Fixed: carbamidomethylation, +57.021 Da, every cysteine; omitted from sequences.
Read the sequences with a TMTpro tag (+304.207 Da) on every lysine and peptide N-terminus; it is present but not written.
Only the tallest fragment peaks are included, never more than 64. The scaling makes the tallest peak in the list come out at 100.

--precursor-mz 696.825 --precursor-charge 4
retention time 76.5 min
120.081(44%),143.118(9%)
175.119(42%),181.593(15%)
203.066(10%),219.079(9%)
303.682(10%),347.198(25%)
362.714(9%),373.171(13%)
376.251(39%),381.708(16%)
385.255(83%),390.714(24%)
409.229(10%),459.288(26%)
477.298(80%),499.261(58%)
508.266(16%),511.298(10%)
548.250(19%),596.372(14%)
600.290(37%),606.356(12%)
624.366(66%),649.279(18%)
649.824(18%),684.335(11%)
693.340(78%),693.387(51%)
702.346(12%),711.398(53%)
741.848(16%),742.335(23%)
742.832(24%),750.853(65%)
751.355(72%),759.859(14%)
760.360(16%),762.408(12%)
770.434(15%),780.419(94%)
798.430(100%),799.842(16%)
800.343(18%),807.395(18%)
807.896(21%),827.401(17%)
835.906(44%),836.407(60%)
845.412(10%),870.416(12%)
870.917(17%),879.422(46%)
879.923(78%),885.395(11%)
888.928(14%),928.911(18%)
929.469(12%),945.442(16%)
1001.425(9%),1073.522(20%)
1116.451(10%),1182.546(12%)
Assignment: ATFSSMSGLDSVSDSGEGRGS(+79.97)PLR [0.98]
Molecular formula: C105[13C]7H184N31[15N]2O45PS
Theoretical neutral mass: 2783.2758 Da
Share of listed intensity explained: 81%
Stretches of unproven order: S7-G8, S11-V12, S13-D14, S15-S21, P22-L23
Annotation: 120.081 is imm F, 175.119 is y1, 203.066 is DS internal, 219.079 is SM internal, 362.714 is y7-98^2, 373.171 is SGLD internal, 376.251 is b1, 385.255 is y3, 459.288 is b2-18, 477.298 is b2, 499.261 is y10-98^2, 511.298 is y5-98, 548.250 is y10^2, 596.372 is a3, 600.290 is y12-98^2, 606.356 is b3-18, 624.366 is b3, 649.279 is y12^2, 649.824 is y13-98^2, 693.340 is y14-98^2, 693.387 is b4-18, 711.398 is b4, 742.335 is y14^2, 742.832 is y14^2 M+1, 750.853 is y15-98^2, 751.355 is y15-98^2 M+1, 770.434 is a5, 780.419 is b5-18, 798.430 is b5, 799.842 is y15^2, 800.343 is y15^2 M+1, 807.395 is y16-98^2, 807.896 is y16-98^2 M+1, 835.906 is y17-98^2, 836.407 is y17-98^2 M+1, 879.422 is y18-98^2, 879.923 is y18-98^2 M+1, 929.469 is b6, 1073.522 is b8

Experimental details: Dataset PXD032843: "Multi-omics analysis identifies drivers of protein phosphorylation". The sample derives from Mus musculus. Conditions of this sample: strain: Collaborative Cross strains (mixed in multiplex); material: heart; treatment: fasted 6 hours; extract: Fe-NTA phosphopeptide enrichment; multiplexed samples: male and female mice of 58 Collaborative Cross strains plus pooled reference. Protein digestion was performed with trypsin. These are HCD spectra.